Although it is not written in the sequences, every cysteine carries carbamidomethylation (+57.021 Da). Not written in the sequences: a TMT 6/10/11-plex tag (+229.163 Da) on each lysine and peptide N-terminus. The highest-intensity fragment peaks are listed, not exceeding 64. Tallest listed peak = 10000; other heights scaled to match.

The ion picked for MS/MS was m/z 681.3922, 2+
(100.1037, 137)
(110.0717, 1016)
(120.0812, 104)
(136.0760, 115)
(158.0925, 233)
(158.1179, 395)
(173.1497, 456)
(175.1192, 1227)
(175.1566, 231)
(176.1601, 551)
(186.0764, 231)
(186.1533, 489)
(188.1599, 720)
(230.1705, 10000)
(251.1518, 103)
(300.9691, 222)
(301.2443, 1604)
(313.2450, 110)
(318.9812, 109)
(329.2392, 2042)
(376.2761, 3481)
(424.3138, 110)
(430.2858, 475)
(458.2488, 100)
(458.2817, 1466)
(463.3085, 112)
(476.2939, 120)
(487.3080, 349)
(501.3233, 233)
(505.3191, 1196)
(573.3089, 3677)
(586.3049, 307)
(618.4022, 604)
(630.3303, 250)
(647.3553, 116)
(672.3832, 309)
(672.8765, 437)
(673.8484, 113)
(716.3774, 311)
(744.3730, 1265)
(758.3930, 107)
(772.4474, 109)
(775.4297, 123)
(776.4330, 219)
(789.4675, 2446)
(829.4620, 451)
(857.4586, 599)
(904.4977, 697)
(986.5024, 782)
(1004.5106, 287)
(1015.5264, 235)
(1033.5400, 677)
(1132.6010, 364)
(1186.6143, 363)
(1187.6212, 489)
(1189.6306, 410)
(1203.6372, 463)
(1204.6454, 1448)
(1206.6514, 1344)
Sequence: VEDGNLEK (90%)
PTMs: only the fixed ones | Formula: C53[13C]8H102N12[15N]2O20 | Calculated monoisotopic mass: 1360.7604 Da | Matched intensity: 72% | Cleavages seen: 7 of 7 | From protein: Cell cycle progression protein 1 (Ccpg1, Q640L3) | Protein's organism: Mus musculus | Residues the ladder does not order: none
Assignments:
m/z 230.1705: intact tag
m/z 301.2443: a1
m/z 329.2392: b1
m/z 376.2761: y1
m/z 430.2858: a2
m/z 458.2817: b2
m/z 487.3080: y2-H2O
m/z 505.3191: y2
m/z 573.3089: b3
m/z 618.4022: y3
m/z 630.3303: b4
m/z 672.3832: precursor-H2O++
m/z 672.8765: precursor-NH3++
m/z 716.3774: a5
m/z 744.3730: b5
m/z 772.4474: y5-NH3
m/z 789.4675: y5
m/z 829.4620: a6
m/z 857.4586: b6
m/z 904.4977: y6
m/z 986.5024: b7
m/z 1015.5264: y7-H2O
m/z 1033.5400: y7

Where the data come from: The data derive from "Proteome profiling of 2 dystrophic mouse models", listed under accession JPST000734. Origin (species): Mus musculus. Protein cleavage by trypsin. The mass spectrometer used was Q Exactive, with HCD as the fragmentation method.